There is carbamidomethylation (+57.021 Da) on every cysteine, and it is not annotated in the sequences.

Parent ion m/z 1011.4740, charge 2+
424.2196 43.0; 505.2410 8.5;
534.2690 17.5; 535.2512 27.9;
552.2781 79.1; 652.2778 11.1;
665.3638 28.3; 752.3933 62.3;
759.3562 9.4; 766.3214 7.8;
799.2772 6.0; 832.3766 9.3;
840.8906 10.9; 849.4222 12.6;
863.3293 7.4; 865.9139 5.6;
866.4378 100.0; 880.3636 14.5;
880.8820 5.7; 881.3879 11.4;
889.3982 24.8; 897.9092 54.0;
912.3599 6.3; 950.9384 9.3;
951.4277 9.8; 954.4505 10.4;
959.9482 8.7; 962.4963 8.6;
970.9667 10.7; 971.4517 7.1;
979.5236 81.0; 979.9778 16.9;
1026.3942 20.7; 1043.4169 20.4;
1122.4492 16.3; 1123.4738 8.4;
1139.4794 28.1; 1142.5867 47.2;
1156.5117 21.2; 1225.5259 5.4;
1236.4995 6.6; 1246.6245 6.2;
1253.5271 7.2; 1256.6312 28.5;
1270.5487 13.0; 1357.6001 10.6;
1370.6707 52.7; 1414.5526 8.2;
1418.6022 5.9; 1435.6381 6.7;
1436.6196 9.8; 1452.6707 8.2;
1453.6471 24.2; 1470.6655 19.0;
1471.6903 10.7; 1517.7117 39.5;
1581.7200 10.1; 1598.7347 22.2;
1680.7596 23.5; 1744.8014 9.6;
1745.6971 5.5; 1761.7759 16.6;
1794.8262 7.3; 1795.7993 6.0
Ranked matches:
1. NINYM(+15.99)NNYLNSIQYNK, probability 99%
Molecular formula: C88H132N24O29S
Precursor mass error: +1.1 ppm
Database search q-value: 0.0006
Protein: Merozoite surface protein MSA180 (PF3D7_1014100, Q8IJQ4)
Position in protein: 1127-1142
Observed mass: 2020.933 Da
Residues whose order the peaks leave open: N15-K16
Annotated peaks: 424.2196 (y3+) | 505.2410 (b4+) | 534.2690 (y4-H2O+) | 535.2512 (y4-NH3+) | 552.2781 (y4+) | 652.2778 (b5+) | 665.3638 (y5+) | 752.3933 (y6+) | 759.3562 (y12++) | 766.3214 (b6+) | 832.3766 (y13-NH3++) | 840.8906 (y13++) | 863.3293 (b7-NH3+) | 865.9139 (y14-CH4SO++) | 866.4378 (y7+) | 880.3636 (b7+) | 889.3982 (y14-NH3++) | 897.9092 (y14++) | 954.4505 (y15++) | 962.4963 (y8-NH3+) | 979.5236 (y8+) | 1026.3942 (b8-NH3+) | 1043.4169 (b8+) | 1139.4794 (b9-NH3+) | 1142.5867 (y9+) | 1156.5117 (b9+) | 1253.5271 (b10-NH3+) | 1256.6312 (y10+) | 1270.5487 (b10+) | 1357.6001 (b11+) | 1370.6707 (y11+) | 1452.6707 (b12-H2O+) | 1453.6471 (b12-NH3+) | 1470.6655 (b12+) | 1517.7117 (y12+) | 1581.7200 (b13-NH3+) | 1598.7347 (b13+) | 1680.7596 (y13+) | 1761.7759 (b14+) | 1794.8262 (y14+)

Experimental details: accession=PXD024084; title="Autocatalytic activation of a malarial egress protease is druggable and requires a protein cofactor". Organism(s): Plasmodium falciparum 3D7. The study examines how the malaria parasite egress protease SERA6 is activated at egress. Internally HA-tagged SERA6 (SERA6-mTAP) was immunoprecipitated from schizonts sampled over the course of egress. Coomassie-stained gel bands were analysed by peptide mapping to define the processed SERA6 species and co-purifying proteins. Sample details: material: schizonts (in human erythrocytes); extract: anti-HA immunoprecipitate, SDS-PAGE gel band; fraction: gel band I. Digest: trypsin. Recorded with CID fragmentation (instrument: Orbitrap Fusion Lumos).